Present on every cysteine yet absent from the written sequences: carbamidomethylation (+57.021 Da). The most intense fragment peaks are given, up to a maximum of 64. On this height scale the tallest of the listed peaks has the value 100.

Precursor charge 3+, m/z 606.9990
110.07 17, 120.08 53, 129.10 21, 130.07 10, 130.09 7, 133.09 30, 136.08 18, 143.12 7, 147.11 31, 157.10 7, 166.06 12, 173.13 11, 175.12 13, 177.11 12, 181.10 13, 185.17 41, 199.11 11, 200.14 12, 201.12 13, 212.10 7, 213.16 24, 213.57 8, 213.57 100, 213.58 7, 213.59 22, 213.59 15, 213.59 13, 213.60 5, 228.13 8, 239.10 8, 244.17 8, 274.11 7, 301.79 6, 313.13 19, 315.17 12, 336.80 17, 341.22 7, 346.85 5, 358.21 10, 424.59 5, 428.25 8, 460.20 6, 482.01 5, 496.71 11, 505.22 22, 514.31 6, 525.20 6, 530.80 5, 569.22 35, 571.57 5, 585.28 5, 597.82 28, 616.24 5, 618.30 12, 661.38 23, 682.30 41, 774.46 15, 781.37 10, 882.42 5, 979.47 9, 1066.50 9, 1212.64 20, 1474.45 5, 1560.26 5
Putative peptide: LVSLNLLSPTVLSM[+15.9949]CR, 99%
Elemental formula: C78H139N21O24S2 | Mass error: +0.5 ppm | Protein match: Alpha-ketoglutarate-dependent dioxygenase alkB homolog 4 (ALKBH4, Q9NXW9) | Protein's organism: Homo sapiens
Fragment assignments:
- y1, 175.12
- a2, 185.17
- b2, 213.16
- y4-CH4SO, 505.22
- y4, 569.22
- y5-CH4SO, 618.30
- y5, 682.30
- y6, 781.37
- y7, 882.42
- y8, 979.47
- y9, 1066.50

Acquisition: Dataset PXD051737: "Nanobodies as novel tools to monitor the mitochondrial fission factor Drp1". Origin (species): Homo sapiens. Sample details: strain: HEK293; material: cell lysate pull-down (bound fraction); extract: nanotrap immunoprecipitation. Enzymatic digestion was performed using trypsin. The mass spectrometer was Q Exactive HF. Charge deconvolution was applied to those fragments whose charge was readable.